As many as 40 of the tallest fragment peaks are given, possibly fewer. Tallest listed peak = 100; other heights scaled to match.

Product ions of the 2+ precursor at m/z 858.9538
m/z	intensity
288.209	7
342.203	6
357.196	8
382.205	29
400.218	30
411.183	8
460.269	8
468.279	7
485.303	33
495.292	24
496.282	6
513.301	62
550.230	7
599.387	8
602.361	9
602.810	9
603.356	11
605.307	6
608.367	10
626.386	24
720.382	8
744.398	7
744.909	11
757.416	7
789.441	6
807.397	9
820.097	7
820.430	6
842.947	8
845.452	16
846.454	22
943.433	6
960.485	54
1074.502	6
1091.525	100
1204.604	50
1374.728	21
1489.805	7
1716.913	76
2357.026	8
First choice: TQLGLIMDGWNSLIR (99%)
Precursor error: -5.7 ppm
Explained intensity: 77%
Bond coverage: 8 of 14
Protein's organism: Bos taurus
Precursor neutral mass: 1715.893 Da
Order not shown by the fragments: T1-Q2, G9-W10, N11-R15
Marked peaks:
288.209	7	?
342.203	6	?
357.196	8	?
382.205	29	b4-H2O
400.218	30	b4
411.183	8	?
460.269	8	?
468.279	7	?
485.303	33	a5
495.292	24	b5-H2O
496.282	6	b5-NH3
513.301	62	b5
550.230	7	?
599.387	8	?
602.361	9	y5
602.810	9	y10^2
603.356	11	?
605.307	6	?
608.367	10	b6-H2O
626.386	24	b6
720.382	8	?
744.398	7	y13^2
744.909	11	?
757.416	7	b7
789.441	6	?
807.397	9	?
820.097	7	?
820.430	6	?
842.947	8	?
845.452	16	y7
846.454	22	?
943.433	6	?
960.485	54	y8
1074.502	6	y9-NH3
1091.525	100	y9
1204.604	50	y10
1374.728	21	y12
1489.805	7	?
1716.913	76	prec
2357.026	8	?

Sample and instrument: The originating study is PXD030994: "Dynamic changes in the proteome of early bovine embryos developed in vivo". Sample species: Bos taurus. Protein digestion was performed with trypsin. Instrument for these spectra: timsTOF Pro.